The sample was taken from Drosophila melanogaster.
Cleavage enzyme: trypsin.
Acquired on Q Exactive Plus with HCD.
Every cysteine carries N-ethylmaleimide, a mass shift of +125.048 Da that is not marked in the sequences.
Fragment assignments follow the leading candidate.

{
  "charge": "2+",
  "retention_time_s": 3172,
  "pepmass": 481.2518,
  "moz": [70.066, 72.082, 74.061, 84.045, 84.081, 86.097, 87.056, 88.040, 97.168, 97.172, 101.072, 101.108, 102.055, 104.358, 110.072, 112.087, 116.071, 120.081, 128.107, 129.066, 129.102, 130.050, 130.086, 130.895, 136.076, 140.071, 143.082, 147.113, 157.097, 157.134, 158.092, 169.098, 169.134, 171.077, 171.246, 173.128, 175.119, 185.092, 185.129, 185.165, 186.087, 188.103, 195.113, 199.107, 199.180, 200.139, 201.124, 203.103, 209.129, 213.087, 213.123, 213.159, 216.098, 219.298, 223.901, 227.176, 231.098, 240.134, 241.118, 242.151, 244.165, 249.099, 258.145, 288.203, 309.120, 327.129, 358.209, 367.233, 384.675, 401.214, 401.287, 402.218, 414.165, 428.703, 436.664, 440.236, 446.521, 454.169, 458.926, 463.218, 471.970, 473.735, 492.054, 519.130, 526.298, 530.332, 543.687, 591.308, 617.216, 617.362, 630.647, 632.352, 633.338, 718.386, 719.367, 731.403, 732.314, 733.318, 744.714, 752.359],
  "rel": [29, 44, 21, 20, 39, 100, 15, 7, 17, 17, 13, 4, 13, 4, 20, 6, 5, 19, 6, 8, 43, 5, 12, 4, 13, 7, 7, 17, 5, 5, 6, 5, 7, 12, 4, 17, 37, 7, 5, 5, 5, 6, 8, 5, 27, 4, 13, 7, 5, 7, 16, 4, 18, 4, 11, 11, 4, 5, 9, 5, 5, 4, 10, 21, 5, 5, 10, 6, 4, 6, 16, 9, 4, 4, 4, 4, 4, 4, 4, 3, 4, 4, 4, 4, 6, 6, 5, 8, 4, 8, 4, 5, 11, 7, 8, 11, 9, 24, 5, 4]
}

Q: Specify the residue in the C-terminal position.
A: Arginine [R].

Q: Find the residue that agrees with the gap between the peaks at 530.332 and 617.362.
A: Between the peaks lies a gap of 87.030, matching serine (S), for which the residue mass is 87.032.

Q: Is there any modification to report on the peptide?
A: None to report.

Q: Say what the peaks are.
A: 74.061 is Imm-T; 84.045 is Imm-E-H2O; 86.097 is Imm-L/I; 87.056 is Imm-N; 102.055 is a1; 112.087 is Imm-R-NH3; 158.092 is y1-NH3; 175.119 is y1; 203.103 is a2; 213.087 is b2-H2O; 231.098 is b2; 288.203 is y2; 327.129 is b3-H2O; 401.287 is y3; 414.165 is b4-H2O; 530.332 is y4; 617.362 is y5; 731.403 is y6

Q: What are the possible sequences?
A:
  ETNSELLR, 0.99